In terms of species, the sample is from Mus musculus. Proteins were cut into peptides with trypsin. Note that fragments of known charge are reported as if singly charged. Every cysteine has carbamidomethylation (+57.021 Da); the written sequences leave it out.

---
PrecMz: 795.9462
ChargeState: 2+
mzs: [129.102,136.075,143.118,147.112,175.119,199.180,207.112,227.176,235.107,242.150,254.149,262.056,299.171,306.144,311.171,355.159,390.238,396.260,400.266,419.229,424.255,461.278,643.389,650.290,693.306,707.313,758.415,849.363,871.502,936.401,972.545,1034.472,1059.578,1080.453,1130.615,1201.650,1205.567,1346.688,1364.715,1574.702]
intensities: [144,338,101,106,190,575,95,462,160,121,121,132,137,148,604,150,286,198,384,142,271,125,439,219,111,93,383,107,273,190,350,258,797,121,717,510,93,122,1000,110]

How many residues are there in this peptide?
It contains 15 residues.

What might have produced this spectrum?
- LIYAASTLDSGVPKR (very high)

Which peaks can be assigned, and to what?
immonium Y = 136.075 | y1 = 175.119 | a2 = 199.180 | int. YA-CO = 207.112 | b2 = 227.176 | int. YA = 235.107 | int. GVP = 254.149 | int. YAA = 306.144 | b3 = 390.238 | y3 = 400.266 | int. IYAA = 419.229 | b4 = 461.278 | y6 = 643.389 | y7 = 758.415 | y8 = 871.502 | y9 = 972.545 | y10 = 1059.578 | y11 = 1130.615 | y12 = 1201.650 | y13 = 1364.715

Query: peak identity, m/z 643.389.
At m/z 643.389 the ion is y6, which denotes the last 6 residues (SGVPKR), charge 1+.

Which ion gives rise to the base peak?
Ion y13 is the peak at m/z 1364.715: the last 13 residues (YAASTLDSGVPKR), charge 1+.

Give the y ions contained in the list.
y1, y3, y6, y7, y8, y9, y10, y11, y12 and y13.

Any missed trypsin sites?
1 left uncut: after K14.